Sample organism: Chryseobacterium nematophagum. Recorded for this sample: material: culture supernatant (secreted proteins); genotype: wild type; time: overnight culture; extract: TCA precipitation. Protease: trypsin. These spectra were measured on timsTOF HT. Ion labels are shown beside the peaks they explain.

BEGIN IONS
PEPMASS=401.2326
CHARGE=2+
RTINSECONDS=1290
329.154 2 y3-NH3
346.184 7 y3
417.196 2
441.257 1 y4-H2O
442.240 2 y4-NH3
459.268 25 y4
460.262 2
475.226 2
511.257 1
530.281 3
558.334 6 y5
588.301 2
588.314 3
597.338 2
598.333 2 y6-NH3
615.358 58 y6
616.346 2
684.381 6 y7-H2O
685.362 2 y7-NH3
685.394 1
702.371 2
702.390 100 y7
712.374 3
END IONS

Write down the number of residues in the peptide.
Number of residues: 8.

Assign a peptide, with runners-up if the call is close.
VSGVLNGR [99%]

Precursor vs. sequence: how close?
Calculation gives m/z 401.2325, hence an error of +0.2 ppm.